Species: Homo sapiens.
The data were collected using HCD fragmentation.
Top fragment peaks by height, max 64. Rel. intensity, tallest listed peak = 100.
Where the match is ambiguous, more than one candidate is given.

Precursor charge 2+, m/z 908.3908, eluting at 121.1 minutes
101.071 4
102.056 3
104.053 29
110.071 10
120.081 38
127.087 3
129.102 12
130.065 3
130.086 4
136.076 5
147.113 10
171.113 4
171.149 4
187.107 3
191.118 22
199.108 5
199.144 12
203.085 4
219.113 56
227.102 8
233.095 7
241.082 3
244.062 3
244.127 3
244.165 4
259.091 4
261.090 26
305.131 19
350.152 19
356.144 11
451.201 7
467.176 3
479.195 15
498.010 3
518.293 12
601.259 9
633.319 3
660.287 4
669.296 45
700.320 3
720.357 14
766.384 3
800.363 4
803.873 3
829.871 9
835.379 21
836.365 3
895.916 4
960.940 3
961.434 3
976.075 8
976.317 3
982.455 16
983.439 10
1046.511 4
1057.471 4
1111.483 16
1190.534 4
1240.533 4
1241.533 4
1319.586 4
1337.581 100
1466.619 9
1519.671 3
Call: FAMEPEEFDSDTLRE (prob. 0.99)
PTMs: none
Elemental formula: C78H114N18O30S
Monoisotopic mass: 1814.7669 Da
Precursor error: +0.1 ppm
Share of listed intensity explained: 73%
Cleavages seen: 10 of 14
Residues whose order the peaks leave open: F1-A2, T12-E15
Fragment annotation:
101.071 4 ?
102.056 3 E immonium
104.053 29 M immonium
110.071 10 ?
120.081 38 F immonium
127.087 3 ?
129.102 12 ?
130.065 3 ?
130.086 4 ?
136.076 5 ?
147.113 10 ?
171.113 4 ?
171.149 4 ?
187.107 3 ?
191.118 22 a2
199.108 5 internal EP-CO
199.144 12 ?
203.085 4 internal AM
219.113 56 b2
227.102 8 internal EP
233.095 7 internal ME-CO
241.082 3 internal EE-H2O
244.062 3 ?
244.127 3 ?
244.165 4 ?
259.091 4 internal EE
261.090 26 internal ME
305.131 19 ?
350.152 19 b3
356.144 11 internal EPE
451.201 7 a4
467.176 3 ?
479.195 15 b4
498.010 3 ?
518.293 12 y4
601.259 9 ?
633.319 3 y5
660.287 4 y11-H2O++
669.296 45 y11++
700.320 3 ?
720.357 14 y6
766.384 3 ?
800.363 4 ?
803.873 3 ?
829.871 9 ?
835.379 21 y7
836.365 3 ?
895.916 4 ?
960.940 3 ?
961.434 3 ?
976.075 8 ?
976.317 3 ?
982.455 16 y8
983.439 10 ?
1046.511 4 ?
1057.471 4 ?
1111.483 16 y9
1190.534 4 ?
1240.533 4 y10
1241.533 4 y10 13C
1319.586 4 y11-H2O
1337.581 100 y11
1466.619 9 y12
1519.671 3 ?